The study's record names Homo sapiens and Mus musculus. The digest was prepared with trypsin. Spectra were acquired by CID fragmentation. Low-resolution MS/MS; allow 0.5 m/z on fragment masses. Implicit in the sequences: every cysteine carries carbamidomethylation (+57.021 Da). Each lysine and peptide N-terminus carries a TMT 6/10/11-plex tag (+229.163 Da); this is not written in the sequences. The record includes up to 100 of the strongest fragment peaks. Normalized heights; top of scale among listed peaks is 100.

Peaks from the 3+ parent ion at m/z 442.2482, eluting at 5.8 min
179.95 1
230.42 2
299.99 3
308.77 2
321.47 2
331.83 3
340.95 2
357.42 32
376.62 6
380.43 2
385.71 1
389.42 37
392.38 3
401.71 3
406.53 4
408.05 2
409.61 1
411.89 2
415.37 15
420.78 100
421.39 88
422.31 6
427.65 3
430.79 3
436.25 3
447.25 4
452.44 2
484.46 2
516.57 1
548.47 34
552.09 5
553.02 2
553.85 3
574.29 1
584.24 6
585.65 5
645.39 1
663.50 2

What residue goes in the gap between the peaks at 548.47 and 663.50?
The peaks are 115.03 apart, matching aspartate (D) with residue mass 115.03.

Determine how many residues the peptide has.
Residue count: 7.

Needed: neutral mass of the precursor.
That works out to 1323.723 Da: (m/z − 1.00728) × 3.

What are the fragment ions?
b4++ = 389.42, y3 = 548.47, y4 = 663.50

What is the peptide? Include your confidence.
1. RM(ox)EDTAK - 98%

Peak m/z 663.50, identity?
The ion y4 gives the peak at m/z 663.50; it corresponds to the last 4 residues (DTAK), charge 1+.

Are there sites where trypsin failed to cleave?
Cleavage did not occur after R1; the total is 1.

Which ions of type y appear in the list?
y3 and y4.

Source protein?
Synaptosomal-associated protein 47 (Snap47, Q8R570, Mus musculus), residues 132 to 138.